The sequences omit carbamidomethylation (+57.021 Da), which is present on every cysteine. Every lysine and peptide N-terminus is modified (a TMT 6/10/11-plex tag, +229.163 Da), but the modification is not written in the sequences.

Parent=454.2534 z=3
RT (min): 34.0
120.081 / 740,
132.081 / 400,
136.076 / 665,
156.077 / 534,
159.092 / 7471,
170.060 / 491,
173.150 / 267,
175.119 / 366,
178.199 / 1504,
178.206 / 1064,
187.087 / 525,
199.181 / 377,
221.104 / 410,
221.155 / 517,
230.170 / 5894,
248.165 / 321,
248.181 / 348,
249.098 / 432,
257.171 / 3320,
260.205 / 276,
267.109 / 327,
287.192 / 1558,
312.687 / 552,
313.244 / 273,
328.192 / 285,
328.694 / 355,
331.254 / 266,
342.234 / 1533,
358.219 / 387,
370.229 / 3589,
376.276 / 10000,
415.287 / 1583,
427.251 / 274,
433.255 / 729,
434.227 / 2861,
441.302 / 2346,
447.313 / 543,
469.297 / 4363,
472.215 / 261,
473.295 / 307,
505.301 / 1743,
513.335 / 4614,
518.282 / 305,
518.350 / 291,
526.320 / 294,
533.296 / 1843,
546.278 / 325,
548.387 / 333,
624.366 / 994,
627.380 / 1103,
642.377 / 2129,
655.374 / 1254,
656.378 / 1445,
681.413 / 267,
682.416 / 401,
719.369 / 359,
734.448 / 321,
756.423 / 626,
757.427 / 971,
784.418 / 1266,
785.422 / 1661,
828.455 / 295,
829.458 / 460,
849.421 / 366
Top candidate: GM(ox)VWEHK 99%
Elemental formula: C56[13C]8H99N13[15N]2O15S; Calculated mass: 1359.7375 Da; Precursor error: +0.6 ppm; Matched intensity: 67%; Cleavages seen: 6 of 6; Peptide ends: one end was not made by the enzyme; Stretches of unproven order: none
Ion assignments: 159.092 is imm W, 230.170 is whole tag, 249.098 is int EH-18, 257.171 is y2(2+), 267.109 is int EH, 287.192 is b1, 312.687 is y3-18(2+), 370.229 is b2-64, 376.276 is y1, 434.227 is b2, 469.297 is b3-64, 505.301 is a3, 513.335 is y2, 533.296 is b3, 624.366 is y3-18, 642.377 is y3, 655.374 is b4-64, 719.369 is b4, 784.418 is b5-64, 828.455 is y4

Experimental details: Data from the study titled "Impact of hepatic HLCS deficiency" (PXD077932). Species sampled: Mus musculus. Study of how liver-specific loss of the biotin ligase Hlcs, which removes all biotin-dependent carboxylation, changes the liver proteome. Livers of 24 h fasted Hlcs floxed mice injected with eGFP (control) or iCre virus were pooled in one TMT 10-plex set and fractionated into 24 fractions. Sample conditions: run type: fraction series; material: liver; genotype: Hlcs floxed; time: 24 h fasted; tmt mix: eGFP-injected control and iCre-injected Hlcs liver knockout; fraction: 5. The protease here was trypsin. The instrument in this experiment was Orbitrap Fusion Lumos; ions were fragmented by HCD.